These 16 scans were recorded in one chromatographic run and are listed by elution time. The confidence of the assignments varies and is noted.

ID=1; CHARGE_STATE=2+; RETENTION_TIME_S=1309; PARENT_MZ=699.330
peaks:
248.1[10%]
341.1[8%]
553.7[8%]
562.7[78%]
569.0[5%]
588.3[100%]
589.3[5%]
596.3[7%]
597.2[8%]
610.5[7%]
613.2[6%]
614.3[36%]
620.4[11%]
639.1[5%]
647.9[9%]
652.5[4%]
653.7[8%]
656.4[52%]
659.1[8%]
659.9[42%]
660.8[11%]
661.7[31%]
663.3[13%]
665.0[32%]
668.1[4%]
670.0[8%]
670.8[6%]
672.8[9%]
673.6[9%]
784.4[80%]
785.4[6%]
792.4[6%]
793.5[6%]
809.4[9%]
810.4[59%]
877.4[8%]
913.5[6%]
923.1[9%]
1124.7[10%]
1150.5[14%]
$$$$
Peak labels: [(248.1, "y2"), (588.3, "y5"), (784.4, "y7"), (913.5, "y8"), (1124.7, "y10"), (562.7, "y10^2"), (620.4, "y11^2"), (614.3, "b6"), (810.4, "b8"), (1150.5, "b11"), (596.3, "b6-18"), (597.2, "b6-17"), (792.4, "b8-18"), (589.3, "y5 13C"), (785.4, "y7 13C")]
Peptide: TGDPNQ[Deamidated]PVPQDTK
Confidence: 0.90
Next best: TGDPN[Deamidated]QPVPQDTK (prob. 0.10)

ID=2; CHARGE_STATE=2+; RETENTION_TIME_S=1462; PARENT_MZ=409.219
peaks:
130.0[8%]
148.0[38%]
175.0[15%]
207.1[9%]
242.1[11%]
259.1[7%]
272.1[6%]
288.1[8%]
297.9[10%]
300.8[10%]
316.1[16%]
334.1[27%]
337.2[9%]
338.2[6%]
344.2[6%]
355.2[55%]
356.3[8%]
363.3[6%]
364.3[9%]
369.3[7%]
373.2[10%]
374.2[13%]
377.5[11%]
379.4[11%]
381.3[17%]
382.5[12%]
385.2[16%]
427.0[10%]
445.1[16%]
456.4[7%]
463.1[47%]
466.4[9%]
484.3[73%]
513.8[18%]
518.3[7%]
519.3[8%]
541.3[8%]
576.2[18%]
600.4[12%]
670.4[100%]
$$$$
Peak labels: [(148.0, "y1"), (334.1, "y3"), (463.1, "y4"), (576.2, "y5"), (242.1, "b2"), (355.2, "b3"), (484.3, "b4"), (541.3, "b5"), (670.4, "b6"), (259.1, "y2-18"), (316.1, "y3-18"), (445.1, "y4-18"), (337.2, "b3-18"), (466.4, "b4-18"), (456.4, "a4"), (356.3, "b3 13C")]
Peptide: KLLEGEE
Confidence: 0.99

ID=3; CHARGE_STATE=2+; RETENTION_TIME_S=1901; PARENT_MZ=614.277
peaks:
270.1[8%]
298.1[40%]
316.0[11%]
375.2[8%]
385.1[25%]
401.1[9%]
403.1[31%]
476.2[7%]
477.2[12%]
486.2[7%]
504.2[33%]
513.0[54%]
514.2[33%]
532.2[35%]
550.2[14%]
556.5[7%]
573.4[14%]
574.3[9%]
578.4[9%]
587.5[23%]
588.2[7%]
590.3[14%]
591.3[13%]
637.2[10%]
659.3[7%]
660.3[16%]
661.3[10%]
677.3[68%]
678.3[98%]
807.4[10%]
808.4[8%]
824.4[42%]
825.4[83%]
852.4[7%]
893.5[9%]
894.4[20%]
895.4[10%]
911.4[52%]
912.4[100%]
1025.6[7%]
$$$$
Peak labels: [(477.2, "y4"), (591.3, "y5"), (678.3, "y6"), (825.4, "y7"), (912.4, "y8"), (1025.6, "y9"), (316.0, "b3"), (403.1, "b4"), (550.2, "b5"), (637.2, "b6"), (852.4, "b8"), (660.3, "y6-18"), (807.4, "y7-18"), (894.4, "y8-18"), (298.1, "b3-18"), (385.1, "b4-18"), (532.2, "b5-18"), (375.2, "a4")]
Peptide: DSLSFSNTNN[Deamidated]K
Confidence: 0.40
Next best: DSLSFSNTN[Deamidated]NK (prob. 0.30); DSLSFSN[Deamidated]TNNK (prob. 0.25)

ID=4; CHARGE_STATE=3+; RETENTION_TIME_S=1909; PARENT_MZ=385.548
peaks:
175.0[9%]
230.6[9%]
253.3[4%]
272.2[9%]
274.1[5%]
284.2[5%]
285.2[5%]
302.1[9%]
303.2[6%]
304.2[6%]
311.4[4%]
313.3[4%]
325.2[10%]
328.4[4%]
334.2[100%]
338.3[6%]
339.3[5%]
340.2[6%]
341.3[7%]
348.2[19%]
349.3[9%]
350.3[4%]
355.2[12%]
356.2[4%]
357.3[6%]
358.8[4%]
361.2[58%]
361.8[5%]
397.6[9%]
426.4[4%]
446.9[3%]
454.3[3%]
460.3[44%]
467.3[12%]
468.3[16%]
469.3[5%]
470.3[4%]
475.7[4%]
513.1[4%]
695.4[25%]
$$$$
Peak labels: [(175.0, "y1"), (304.2, "y2"), (361.2, "y3"), (460.3, "y4"), (230.6, "y4^2"), (285.2, "b2"), (695.4, "b6"), (348.2, "b6^2"), (397.6, "b7^2"), (426.4, "b8^2")]
Peptide: RQLDS[Dehydrated]IVGER
Confidence: 0.60
Next best: RQLD[Dehydrated]SIVGER (prob. 0.30)

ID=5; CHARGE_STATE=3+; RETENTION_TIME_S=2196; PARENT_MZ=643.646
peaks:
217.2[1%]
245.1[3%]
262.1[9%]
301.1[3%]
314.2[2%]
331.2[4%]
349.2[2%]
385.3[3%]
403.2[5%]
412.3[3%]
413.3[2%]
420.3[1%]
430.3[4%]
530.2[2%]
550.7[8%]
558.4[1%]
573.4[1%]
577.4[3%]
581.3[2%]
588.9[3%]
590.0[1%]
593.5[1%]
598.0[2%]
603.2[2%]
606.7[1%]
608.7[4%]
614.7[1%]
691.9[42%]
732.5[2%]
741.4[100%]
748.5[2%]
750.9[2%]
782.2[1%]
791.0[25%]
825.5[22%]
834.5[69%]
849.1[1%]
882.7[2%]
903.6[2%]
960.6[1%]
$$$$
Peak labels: [(691.9, "y13^2"), (741.4, "y14^2"), (791.0, "y15^2"), (834.5, "y16^2"), (262.1, "b2"), (349.2, "b3"), (825.5, "y16-18^2"), (331.2, "b3-18"), (430.3, "b4-18"), (530.2, "b5-17")]
Peptide: FNSVVT[Dehydrated]NPQGHYNPSTGK
Confidence: 0.85
Next best: none of these (prob. 0.15)

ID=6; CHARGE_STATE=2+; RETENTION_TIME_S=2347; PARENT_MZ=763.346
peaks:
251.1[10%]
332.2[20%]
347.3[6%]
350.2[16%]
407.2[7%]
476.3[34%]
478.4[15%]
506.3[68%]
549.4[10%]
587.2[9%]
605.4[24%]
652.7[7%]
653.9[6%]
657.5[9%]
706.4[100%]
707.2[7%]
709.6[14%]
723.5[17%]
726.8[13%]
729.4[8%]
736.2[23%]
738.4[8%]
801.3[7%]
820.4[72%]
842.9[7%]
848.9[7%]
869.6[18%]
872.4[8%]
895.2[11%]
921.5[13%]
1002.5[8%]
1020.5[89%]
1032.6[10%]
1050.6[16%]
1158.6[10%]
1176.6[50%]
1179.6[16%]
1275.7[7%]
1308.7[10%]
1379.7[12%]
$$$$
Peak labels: [(347.3, "y3"), (476.3, "y4"), (605.4, "y5"), (706.4, "y6"), (869.6, "y7"), (1020.5, "y8"), (1176.6, "y10"), (1275.7, "y11"), (251.1, "b2"), (350.2, "b3"), (407.2, "b4"), (506.3, "b5"), (657.5, "b6"), (820.4, "b7"), (921.5, "b8"), (1050.6, "b9"), (1179.6, "b10"), (1308.7, "b11"), (1379.7, "b12"), (1002.5, "y8-18"), (332.2, "b3-18"), (1032.6, "b9-18"), (478.4, "a5"), (707.2, "y6 13C")]
Peptide: HLVGVC[Trioxidation]YTEEEAK
Confidence: 0.90

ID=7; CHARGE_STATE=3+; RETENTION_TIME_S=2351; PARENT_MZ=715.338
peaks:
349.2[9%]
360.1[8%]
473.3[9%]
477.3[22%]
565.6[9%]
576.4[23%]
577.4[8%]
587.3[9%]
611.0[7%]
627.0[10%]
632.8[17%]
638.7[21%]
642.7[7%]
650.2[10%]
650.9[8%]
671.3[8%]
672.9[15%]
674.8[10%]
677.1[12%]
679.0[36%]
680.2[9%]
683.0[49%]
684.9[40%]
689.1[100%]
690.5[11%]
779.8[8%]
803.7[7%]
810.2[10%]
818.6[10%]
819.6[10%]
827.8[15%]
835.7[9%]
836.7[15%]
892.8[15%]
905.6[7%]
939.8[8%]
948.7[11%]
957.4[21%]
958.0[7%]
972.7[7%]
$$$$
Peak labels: [(349.2, "y3"), (477.3, "y4"), (576.4, "y5"), (818.6, "y7"), (905.6, "y8"), (779.8, "y14^2"), (836.7, "y15^2"), (957.4, "y17^2"), (360.1, "b3"), (473.3, "b4"), (587.3, "b5"), (948.7, "y17-18^2"), (638.7, "y12^2 or y17^3"), (577.4, "y5 13C")]
Peptide: TEELNKEVASNSELVQSSR and an aluminium ion in place of three protons (+23.958 Da), position not fixed by the fragments
Confidence: 0.90

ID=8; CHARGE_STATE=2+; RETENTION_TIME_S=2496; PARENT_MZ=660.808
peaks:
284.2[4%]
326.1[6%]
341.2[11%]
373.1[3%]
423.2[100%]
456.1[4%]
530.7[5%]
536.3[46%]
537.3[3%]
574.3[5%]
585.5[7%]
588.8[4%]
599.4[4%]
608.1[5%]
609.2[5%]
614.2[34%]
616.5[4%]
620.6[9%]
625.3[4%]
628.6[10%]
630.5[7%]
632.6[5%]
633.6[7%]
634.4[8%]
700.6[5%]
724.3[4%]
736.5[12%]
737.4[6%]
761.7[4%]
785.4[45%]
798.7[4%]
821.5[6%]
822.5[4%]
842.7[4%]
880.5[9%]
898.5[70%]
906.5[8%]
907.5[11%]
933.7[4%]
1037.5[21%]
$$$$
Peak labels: [(326.1, "y2"), (423.2, "y3"), (536.3, "y4"), (736.5, "y6"), (1037.5, "y9"), (625.3, "y11^2"), (284.2, "b3"), (341.2, "b4"), (456.1, "b5"), (785.4, "b8"), (898.5, "b9"), (880.5, "b9-18"), (537.3, "y4 13C"), (737.4, "y6 13C")]
Peptide: ALVGDEAELPC[Trioxidation]R
Confidence: 0.85
Next best: none of these (prob. 0.15)

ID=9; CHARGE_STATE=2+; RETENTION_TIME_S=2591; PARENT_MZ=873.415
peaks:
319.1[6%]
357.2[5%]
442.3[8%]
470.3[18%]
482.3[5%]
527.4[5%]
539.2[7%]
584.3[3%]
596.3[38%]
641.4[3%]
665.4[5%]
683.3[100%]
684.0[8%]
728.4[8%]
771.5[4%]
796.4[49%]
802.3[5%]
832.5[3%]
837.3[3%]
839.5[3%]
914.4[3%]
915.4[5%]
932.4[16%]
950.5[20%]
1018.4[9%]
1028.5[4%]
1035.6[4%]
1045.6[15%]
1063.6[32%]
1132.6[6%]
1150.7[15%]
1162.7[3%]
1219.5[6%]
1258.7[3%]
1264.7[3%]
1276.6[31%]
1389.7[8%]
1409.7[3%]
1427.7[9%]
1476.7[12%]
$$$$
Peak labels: [(319.1, "y3"), (482.3, "y4"), (539.2, "y5"), (596.3, "y6"), (683.3, "y7"), (796.4, "y8"), (1018.4, "y10"), (1219.5, "y13"), (1276.6, "y14"), (1389.7, "y15"), (1476.7, "y16"), (357.2, "b3"), (470.3, "b4"), (527.4, "b5"), (584.3, "b6"), (641.4, "b7"), (728.4, "b8"), (950.5, "b10"), (1063.6, "b11"), (1150.7, "b12"), (1264.7, "b14"), (1427.7, "b15"), (665.4, "y7-18"), (1258.7, "y14-18"), (932.4, "b10-18"), (1045.6, "b11-18"), (1132.6, "b12-18"), (1409.7, "b15-18"), (442.3, "a4"), (1035.6, "a11")]
Peptide: RISIGGGSC[Trioxidation]AISGGYGSR
Confidence: 0.75
Next best: none of these (prob. 0.25)

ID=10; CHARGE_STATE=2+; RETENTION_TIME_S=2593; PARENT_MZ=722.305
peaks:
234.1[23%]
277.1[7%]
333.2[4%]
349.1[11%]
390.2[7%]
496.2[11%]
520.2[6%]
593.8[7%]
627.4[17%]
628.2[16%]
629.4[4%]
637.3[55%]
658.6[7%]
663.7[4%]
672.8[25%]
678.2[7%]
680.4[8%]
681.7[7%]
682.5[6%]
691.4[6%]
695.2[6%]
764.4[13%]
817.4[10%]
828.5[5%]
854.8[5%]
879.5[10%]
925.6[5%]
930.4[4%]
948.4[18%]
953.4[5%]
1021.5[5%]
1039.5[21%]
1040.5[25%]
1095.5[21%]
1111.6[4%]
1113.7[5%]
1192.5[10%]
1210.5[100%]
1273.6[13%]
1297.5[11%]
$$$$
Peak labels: [(234.1, "y2"), (349.1, "y3"), (496.2, "y4"), (627.4, "y5"), (764.4, "y6"), (879.5, "y7"), (1039.5, "y8"), (520.2, "y8^2"), (593.8, "y9^2"), (1273.6, "y10"), (637.3, "y10^2"), (672.8, "y11^2"), (680.4, "b6"), (817.4, "b7"), (948.4, "b8"), (1095.5, "b9"), (1210.5, "b10"), (1297.5, "b11"), (1021.5, "y8-18"), (930.4, "b8-18"), (1192.5, "b10-18")]
Peptide: VASFC[Carbamidomethyl]DHMFN[Deamidated]SK
Confidence: 0.99

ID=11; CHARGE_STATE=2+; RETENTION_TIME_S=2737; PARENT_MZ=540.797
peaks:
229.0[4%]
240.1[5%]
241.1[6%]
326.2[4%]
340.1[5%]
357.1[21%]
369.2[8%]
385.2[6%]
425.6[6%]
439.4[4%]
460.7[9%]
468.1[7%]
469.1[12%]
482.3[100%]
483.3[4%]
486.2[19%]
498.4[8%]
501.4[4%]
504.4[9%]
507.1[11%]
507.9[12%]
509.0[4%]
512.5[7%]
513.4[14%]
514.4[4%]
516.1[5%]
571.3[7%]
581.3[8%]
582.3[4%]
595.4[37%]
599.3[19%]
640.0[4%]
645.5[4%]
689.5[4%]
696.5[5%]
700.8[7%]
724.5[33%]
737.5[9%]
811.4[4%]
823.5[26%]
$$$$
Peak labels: [(385.2, "y3"), (482.3, "y4"), (595.4, "y5"), (724.5, "y6"), (823.5, "y7"), (460.7, "y8^2"), (357.1, "b3"), (486.2, "b4"), (599.3, "b5"), (696.5, "b6"), (240.1, "b2-18"), (469.1, "b4-17"), (581.3, "b5-18"), (571.3, "a5"), (483.3, "y4 13C")]
Peptide: C[Carbamidomethyl]PVQ[Deamidated]IPPIR
Confidence: 0.99

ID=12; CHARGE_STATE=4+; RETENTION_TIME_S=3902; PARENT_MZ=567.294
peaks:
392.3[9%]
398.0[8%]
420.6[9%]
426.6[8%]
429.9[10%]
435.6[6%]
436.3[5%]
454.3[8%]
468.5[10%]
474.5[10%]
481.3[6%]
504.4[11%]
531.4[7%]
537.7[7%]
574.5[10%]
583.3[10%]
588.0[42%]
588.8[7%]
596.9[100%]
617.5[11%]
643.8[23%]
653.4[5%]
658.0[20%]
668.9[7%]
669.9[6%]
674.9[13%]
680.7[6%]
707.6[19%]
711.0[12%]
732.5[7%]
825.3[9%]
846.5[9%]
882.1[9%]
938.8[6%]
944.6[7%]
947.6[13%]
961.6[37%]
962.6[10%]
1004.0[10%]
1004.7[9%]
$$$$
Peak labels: [(504.4, "y4"), (617.5, "y5"), (732.5, "y6"), (846.5, "y7"), (961.6, "y8"), (481.3, "y8^2"), (596.9, "b11^2"), (653.4, "b12^2"), (711.0, "b13^2"), (825.3, "b15^2"), (882.1, "b16^2"), (947.6, "b17^2"), (1004.0, "b18^2"), (944.6, "y8-17"), (588.0, "b11-18^2 or y10^2"), (962.6, "y8 13C")]
Peptide: IITHPNFN[Ammonia-loss]GNTLDNDIMLIK
Confidence: 0.25
Next best: IITHPNFNGN[Ammonia-loss]TLDNDIMLIK (prob. 0.25); IITHPN[Ammonia-loss]FNGNTLDNDIMLIK (prob. 0.25); none of these (prob. 0.25)

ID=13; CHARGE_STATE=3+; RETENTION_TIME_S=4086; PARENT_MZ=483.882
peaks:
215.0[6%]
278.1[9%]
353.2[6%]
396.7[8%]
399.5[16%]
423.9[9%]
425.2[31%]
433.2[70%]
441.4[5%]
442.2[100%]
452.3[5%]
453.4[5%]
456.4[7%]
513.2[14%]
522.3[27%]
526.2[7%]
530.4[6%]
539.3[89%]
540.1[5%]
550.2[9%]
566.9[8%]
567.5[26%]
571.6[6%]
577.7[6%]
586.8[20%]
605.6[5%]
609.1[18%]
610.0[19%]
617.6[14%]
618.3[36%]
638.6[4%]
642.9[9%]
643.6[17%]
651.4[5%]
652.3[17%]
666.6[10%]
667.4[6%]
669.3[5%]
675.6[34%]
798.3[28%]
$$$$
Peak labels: [(278.1, "y2"), (425.2, "y3"), (539.3, "y4"), (652.3, "y5"), (526.2, "y8^2"), (618.3, "y10^2"), (675.6, "y11^2"), (215.0, "b2"), (530.4, "b5"), (669.3, "b6"), (798.3, "b7"), (399.5, "b7^2"), (456.4, "b8^2"), (513.2, "b9^2"), (586.8, "b10^2"), (522.3, "y4-17"), (577.7, "b10-18^2")]
Peptide: VDALMDEINFMK plus an aluminium ion in place of three protons (+23.958 Da), site not determined
Confidence: 0.90

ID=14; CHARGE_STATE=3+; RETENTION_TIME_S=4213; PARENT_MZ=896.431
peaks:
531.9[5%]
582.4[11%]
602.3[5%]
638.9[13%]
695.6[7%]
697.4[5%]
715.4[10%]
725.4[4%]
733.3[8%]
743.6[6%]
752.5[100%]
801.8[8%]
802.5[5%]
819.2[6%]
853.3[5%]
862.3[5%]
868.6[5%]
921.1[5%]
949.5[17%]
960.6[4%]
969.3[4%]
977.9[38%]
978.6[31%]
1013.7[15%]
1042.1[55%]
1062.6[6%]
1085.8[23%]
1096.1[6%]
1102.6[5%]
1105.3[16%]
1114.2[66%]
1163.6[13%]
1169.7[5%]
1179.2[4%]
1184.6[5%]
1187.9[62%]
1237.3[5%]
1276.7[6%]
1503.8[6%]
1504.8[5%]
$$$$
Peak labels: [(725.4, "y6"), (949.5, "y8"), (1062.6, "y9"), (531.9, "y9^2"), (1163.6, "y10"), (582.4, "y10^2"), (1276.7, "y11"), (638.9, "y11^2"), (695.6, "y12^2"), (1503.8, "y13"), (752.5, "y13^2"), (921.1, "y16^2"), (977.9, "y18^2"), (1013.7, "y19^2"), (1042.1, "y20^2"), (1085.8, "y21^2"), (1114.2, "y22^2"), (1187.9, "y23^2"), (1237.3, "y24^2"), (733.3, "b8"), (1184.6, "b13"), (868.6, "y15-18^2"), (1105.3, "y22-18^2"), (715.4, "b8-18"), (697.4, "b15-18^2"), (1504.8, "y13 13C")]
Peptide: ITVFGSGAGGSC[Trioxidation]VNLLTLSHYSEGNR
Confidence: 0.80
Next best: none of these (prob. 0.20)

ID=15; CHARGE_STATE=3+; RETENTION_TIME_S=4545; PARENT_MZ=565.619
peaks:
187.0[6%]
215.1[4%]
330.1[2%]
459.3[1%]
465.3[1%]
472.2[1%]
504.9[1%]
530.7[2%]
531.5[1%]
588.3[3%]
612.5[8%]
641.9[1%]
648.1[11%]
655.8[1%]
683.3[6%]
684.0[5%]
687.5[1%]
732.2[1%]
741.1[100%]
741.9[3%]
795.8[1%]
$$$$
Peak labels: none
Peptide: unidentified

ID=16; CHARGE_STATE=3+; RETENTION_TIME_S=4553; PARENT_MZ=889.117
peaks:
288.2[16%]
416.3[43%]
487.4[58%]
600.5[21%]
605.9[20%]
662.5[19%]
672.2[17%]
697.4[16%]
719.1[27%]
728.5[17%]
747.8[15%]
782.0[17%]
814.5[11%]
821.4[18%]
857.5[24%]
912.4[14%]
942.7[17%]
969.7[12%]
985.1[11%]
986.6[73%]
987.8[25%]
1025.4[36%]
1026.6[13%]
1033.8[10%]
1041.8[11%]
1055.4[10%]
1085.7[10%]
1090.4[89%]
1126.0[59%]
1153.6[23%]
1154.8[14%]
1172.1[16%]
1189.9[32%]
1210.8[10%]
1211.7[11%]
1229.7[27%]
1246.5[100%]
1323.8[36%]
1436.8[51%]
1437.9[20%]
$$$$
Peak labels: [(288.2, "y2"), (416.3, "y3"), (487.4, "y4"), (600.5, "y5"), (728.5, "y6"), (857.5, "y7"), (986.6, "y8"), (1085.7, "y9"), (1229.7, "y11"), (672.2, "y12^2"), (821.4, "y15^2"), (985.1, "y18^2"), (1041.8, "y19^2"), (697.4, "b5"), (912.4, "b7"), (1153.6, "b9"), (605.9, "b10^2"), (1323.8, "b11"), (662.5, "b11^2"), (1436.8, "b12"), (719.1, "b12^2"), (747.8, "b13^2"), (969.7, "b17^2"), (1033.8, "b18^2"), (1090.4, "b19^2"), (1126.0, "b20^2"), (1189.9, "b21^2"), (1246.5, "b22^2"), (1211.7, "y11-18"), (782.0, "b14-18^2"), (987.8, "y8 13C"), (1154.8, "b9 13C"), (1437.9, "b12 13C")]
Peptide: YC[Carbamidomethyl]MQ[Deamidated]LSQIQGLIGSVEEQLAQLR
Confidence: 0.85
Next best: YC[Carbamidomethyl]MQLSQ[Deamidated]IQGLIGSVEEQLAQLR (prob. 0.05)

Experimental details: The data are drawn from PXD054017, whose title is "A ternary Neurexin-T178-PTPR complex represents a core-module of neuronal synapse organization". The study's record names Mus musculus and Rattus norvegicus. Experimental condition: material: brain membrane fraction; genotype: HA-NLGN1 knock-in; treatment: affinity purification with anti-HA-NLGN1; method: Orbitrap Elite, CID top10. Proteins were proteolysed with trypsin. Fragments were measured at unit resolution, so match them within 0.5 m/z.